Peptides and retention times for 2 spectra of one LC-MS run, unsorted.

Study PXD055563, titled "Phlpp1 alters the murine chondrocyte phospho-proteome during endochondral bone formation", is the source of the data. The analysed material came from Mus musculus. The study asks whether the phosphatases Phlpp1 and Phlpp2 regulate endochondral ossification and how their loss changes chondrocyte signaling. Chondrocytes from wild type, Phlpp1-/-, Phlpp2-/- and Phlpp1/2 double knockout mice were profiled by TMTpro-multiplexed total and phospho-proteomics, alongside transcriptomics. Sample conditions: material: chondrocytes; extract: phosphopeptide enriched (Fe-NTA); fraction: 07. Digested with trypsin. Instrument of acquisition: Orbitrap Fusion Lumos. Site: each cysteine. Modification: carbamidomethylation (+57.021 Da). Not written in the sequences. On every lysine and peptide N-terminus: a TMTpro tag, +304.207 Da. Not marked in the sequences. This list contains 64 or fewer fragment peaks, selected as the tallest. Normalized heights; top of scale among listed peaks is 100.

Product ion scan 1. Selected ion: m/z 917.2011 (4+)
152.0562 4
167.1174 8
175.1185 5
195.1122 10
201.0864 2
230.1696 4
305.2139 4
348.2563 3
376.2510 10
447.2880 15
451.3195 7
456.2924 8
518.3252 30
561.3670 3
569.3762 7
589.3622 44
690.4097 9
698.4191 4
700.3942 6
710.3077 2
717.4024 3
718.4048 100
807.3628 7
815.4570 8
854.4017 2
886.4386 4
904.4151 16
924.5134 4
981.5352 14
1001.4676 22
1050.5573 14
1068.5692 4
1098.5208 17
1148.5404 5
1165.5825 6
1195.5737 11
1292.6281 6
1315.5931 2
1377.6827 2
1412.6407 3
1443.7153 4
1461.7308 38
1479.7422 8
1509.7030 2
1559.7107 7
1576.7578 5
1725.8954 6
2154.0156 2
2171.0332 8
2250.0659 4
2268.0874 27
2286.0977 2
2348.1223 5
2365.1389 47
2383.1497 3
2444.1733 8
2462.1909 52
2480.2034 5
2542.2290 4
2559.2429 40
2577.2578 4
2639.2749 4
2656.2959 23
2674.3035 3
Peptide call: AAAAEPPPPPPPPPREDDPAQDS(+79.97)GPEELPLAR
Conf.: almost certain
Other possibilities: none
Fragment assignments: 167.1174: internal PP-CO | 175.1185: y1 | 195.1122: internal PP | 201.0864: internal AE | 305.2139: whole tag | 348.2563: a1 | 376.2510: b1 | 447.2880: b2 | 456.2924: y4 | 518.3252: b3 | 561.3670: a4 | 569.3762: y5 | 589.3622: b4 | 690.4097: a5 | 698.4191: y6 | 700.3942: b5-H2O | 710.3077: internal PPREDD | 718.4048: b5 | 815.4570: b6 | 924.5134: y8 | 981.5352: y9 | 1050.5573: y10-H3PO4 | 1148.5404: y10 | 1165.5825: y11-H3PO4 | 1461.7308: y14-H3PO4 | 1559.7107: y14 | 1576.7578: y15-H3PO4 | 2171.0332: y20-H3PO4 | 2268.0874: y21-H3PO4 | 2365.1389: y22-H3PO4 | 2462.1909: y23-H3PO4 | 2559.2429: y24-H3PO4 | 2656.2959: y25-H3PO4
Recorded at 82.9 min

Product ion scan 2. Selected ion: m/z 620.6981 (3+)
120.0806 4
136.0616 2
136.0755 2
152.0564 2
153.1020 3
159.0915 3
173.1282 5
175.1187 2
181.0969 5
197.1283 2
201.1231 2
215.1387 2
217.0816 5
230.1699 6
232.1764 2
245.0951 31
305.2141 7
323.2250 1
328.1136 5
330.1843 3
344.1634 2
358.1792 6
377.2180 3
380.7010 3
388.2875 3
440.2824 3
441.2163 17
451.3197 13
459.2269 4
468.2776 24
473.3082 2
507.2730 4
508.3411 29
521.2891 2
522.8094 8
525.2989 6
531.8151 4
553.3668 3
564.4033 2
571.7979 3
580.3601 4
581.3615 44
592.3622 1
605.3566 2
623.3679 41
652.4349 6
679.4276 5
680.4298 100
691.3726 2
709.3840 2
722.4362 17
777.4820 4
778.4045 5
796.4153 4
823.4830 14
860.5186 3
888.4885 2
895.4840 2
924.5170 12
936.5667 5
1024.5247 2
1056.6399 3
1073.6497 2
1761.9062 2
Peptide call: YIVPM(+15.99)ITVDGK
Conf.: almost certain
Other possibilities: none
Fragment assignments: 136.0755: imm. Y | 173.1282: internal TV-CO | 197.1283: internal VP | 201.1231: internal TV | 215.1387: internal IT | 245.0951: internal PM(+15.99) | 305.2141: whole tag | 344.1634: internal VPM(+15.99) | 358.1792: internal PM(+15.99)I | 440.2824: a1 | 451.3197: y1 | 459.2269: internal PM(+15.99)IT | 468.2776: b1 | 508.3411: y2 | 553.3668: a2 | 581.3615: b2 | 605.3566: y3-H2O | 623.3679: y3 | 652.4349: a3 | 680.4298: b3 | 722.4362: y4 | 777.4820: b4 | 823.4830: y5 | 860.5186: b5-CH4SO | 924.5170: b5 | 936.5667: y6
Recorded at 98.3 min